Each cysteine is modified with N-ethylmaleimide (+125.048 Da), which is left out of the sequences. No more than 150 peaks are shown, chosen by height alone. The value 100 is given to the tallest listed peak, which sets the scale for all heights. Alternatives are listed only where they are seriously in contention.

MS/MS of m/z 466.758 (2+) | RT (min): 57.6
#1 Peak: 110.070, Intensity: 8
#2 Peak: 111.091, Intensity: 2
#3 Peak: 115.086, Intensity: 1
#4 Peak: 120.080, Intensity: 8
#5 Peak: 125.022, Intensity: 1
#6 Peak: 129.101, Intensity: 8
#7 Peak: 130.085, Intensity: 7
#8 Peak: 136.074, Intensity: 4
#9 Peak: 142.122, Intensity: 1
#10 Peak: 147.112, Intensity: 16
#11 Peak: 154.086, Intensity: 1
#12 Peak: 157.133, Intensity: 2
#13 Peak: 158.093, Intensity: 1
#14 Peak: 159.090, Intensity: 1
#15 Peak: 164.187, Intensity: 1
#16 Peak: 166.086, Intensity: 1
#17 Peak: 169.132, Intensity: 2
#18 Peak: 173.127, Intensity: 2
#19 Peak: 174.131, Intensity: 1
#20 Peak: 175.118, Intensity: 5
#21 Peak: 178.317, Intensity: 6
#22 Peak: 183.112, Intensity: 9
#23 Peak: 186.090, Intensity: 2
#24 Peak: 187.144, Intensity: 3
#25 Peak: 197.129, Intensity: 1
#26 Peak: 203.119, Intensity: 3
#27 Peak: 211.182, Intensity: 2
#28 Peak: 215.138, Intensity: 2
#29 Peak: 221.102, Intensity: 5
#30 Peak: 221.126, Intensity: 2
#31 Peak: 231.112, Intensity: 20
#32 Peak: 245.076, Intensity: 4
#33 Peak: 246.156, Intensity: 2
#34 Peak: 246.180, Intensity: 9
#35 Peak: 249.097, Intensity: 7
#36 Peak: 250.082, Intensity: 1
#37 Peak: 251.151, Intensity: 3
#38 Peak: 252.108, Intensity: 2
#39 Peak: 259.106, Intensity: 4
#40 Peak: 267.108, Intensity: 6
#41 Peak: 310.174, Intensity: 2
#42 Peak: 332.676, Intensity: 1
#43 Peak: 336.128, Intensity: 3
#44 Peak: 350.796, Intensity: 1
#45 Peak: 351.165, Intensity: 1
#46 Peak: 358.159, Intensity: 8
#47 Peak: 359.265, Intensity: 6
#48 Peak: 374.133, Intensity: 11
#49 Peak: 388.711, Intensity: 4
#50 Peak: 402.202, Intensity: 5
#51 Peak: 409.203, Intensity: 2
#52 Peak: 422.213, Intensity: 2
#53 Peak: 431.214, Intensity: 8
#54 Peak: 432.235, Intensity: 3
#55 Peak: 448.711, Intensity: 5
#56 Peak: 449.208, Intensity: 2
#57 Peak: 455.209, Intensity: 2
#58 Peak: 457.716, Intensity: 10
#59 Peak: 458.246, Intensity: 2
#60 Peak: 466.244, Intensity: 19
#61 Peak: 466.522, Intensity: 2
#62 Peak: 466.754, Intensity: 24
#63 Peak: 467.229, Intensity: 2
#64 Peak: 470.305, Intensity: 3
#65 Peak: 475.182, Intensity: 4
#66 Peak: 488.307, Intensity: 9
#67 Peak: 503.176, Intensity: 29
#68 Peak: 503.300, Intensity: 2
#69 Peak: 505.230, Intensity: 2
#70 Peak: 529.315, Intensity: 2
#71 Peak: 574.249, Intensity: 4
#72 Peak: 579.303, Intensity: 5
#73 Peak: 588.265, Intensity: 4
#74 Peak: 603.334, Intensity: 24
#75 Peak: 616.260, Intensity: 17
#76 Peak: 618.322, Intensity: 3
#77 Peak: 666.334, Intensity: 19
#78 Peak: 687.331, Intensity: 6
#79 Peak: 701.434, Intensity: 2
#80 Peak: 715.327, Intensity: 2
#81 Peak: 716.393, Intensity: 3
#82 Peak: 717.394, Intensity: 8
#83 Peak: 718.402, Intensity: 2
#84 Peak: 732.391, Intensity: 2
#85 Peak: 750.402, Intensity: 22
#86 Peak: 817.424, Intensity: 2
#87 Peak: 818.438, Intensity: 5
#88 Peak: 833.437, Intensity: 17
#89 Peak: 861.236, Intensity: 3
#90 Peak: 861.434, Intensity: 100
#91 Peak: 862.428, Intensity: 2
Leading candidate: VT(-h2o)FDELVK
Match probability: 90%
PTMs: dehydration on T2
Molecular formula: C44H69N9O13
Backbone bonds with an ion: 7 of 7
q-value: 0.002
Order not shown by the fragments: none
Labelled peaks:
y1	147.112
y2	246.180
y3	359.265
y4	488.307
y5	603.334
y6	750.402
y7	833.437
b2	183.112
b5	574.249
b6	687.331
y1-H2O	129.101
y1-NH3	130.085
y6-H2O	732.391
prec-NH3^2+	458.246
prec^2+	466.754
internal DEL	358.159
internal T(-h2o)FDE	475.182
internal FDEL	505.230
Imm-F	120.080

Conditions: Organisms in this study: Yarrowia lipolytica and Rhodotorula toruloides. Sample details: strain: IFO0880; material: cells; method: label-free data-dependent acquisition, Orbitrap Fusion Lumos. Proteolytic enzyme: trypsin. The spectra were recorded with HCD fragmentation.